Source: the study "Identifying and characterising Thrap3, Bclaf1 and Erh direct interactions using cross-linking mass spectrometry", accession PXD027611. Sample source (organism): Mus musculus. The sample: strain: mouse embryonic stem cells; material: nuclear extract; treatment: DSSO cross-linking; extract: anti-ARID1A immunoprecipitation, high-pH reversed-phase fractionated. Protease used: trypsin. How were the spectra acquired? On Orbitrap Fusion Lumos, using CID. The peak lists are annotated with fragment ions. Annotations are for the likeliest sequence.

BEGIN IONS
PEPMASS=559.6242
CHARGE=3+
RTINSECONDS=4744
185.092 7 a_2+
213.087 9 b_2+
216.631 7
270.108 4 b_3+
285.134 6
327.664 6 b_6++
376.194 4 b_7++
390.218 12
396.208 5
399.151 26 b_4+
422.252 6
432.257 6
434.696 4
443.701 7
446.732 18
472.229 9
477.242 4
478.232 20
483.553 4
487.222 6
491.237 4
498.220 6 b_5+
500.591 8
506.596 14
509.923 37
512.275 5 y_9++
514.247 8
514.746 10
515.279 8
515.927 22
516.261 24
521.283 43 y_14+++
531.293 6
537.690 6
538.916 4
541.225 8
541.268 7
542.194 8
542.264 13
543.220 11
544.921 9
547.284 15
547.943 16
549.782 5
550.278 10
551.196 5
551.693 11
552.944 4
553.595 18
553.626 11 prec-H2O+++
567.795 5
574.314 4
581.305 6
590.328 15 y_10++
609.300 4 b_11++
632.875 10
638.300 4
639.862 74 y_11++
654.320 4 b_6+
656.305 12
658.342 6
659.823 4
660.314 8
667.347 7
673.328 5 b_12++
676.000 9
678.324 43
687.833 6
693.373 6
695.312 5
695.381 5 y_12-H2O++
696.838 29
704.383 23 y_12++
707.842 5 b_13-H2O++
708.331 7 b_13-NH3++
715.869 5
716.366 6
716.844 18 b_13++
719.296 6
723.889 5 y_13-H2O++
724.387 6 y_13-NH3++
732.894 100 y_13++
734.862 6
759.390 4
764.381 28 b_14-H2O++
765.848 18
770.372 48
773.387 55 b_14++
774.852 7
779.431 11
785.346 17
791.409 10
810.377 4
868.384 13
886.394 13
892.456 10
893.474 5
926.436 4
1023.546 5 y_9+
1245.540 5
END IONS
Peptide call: DPGEVRPDITHQSLL, probability 99%
Calculated mass: 1675.8529 Da
Mass error: -1.3 ppm
Protein match: Ribosomal RNA small subunit methyltransferase NEP1 (Emg1, O35130)
Protein positions: 79-93
Measured neutral mass: 1675.851 Da